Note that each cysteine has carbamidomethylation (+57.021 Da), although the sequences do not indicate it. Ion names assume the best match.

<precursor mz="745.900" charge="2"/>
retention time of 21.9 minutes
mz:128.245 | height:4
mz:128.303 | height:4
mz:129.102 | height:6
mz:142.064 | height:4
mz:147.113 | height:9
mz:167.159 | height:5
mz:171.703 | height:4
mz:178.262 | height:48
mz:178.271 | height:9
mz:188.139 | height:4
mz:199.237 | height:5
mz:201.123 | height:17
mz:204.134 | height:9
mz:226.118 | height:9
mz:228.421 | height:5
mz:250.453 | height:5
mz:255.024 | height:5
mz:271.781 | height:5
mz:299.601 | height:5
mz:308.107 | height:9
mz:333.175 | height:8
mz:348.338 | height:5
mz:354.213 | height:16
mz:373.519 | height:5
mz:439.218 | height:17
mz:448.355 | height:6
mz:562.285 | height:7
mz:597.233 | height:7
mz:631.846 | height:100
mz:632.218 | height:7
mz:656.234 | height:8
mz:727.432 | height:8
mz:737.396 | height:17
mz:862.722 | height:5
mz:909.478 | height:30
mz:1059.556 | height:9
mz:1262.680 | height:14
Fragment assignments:
ion	m/z
y13²⁺	631.85
y9	909.48
a2	201.12
prec-NH3²⁺	737.40
int(PGAK)	354.21
y13	1262.68
int(PGA)	226.12
y2	204.13
y1	147.11
y3	333.18
y6	562.29
y1-H2O	129.10
Proposed peptide: EVPGAKPHISAAEGK
Confidence: good
Modified residues: none
Elemental formula: C65H107N19O21
Theoretical neutral mass: 1489.7889 Da
Backbone bonds with an ion: 6 of 14
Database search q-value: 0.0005
Source protein: MICOS complex subunit MIC60 (IMMT, A0A096NZY1)
Position in protein: 316-330

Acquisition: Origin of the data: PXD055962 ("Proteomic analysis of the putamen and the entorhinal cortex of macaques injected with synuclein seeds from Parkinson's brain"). Sample details: organism: Papio (baboon). Digest: trypsin. The fragmentation method was HCD, and the measurements were made on Orbitrap Fusion Lumos.